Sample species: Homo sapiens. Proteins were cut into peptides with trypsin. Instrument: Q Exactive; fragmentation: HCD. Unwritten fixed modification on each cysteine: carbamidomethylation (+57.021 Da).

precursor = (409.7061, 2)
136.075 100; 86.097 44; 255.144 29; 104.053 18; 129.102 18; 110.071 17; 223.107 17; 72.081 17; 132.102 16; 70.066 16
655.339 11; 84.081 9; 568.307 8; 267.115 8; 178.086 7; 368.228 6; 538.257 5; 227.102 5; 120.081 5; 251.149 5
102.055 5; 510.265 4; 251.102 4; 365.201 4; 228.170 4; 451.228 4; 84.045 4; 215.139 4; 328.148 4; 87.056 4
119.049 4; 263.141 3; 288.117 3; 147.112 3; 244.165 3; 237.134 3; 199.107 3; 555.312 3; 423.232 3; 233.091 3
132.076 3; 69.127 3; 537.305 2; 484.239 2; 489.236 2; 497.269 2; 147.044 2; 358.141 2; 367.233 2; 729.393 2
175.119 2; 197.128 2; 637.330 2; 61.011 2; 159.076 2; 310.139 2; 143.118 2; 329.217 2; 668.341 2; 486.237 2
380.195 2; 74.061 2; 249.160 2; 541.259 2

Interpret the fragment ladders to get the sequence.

A neutral mass of 817.398 Da follows from the precursor at m/z 409.7061 with charge 2+.

Here is the y series, read from the C-terminus and starting from water plus a proton (19.018):
y2 255.144: +236.126 = a gap that could be H + V
y3 368.228: +113.084 = L/I
y4 497.269: +129.041 = E
y5 568.307: +71.038 = A
y6 655.339: +87.032 = S
What is left from the last y ion to MH+: 163.07 = Y

Together the steps give YSAEL{236.126}, with each open stretch written as its mass. I and L are not distinguished.

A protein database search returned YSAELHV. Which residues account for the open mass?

Gap 236.126 -> HV (236.127)
Its calculated mass is 817.397 Da, and the precursor gives 817.398.

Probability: 0.99
Assignments:
immonium V	72.081
immonium E-H2O	84.045
immonium L/I	86.097
immonium E	102.055
immonium H	110.071
immonium Y	136.075
int SA	159.076
a2	223.107
b2-H2O	233.091
y2-H2O	237.134
b2	251.102
int LH	251.149
y2	255.144
int SAE	288.117
y3	368.228
int ELH	380.195
int AELH	451.228
y4	497.269
y5	568.307
y6-H2O	637.330
y6	655.339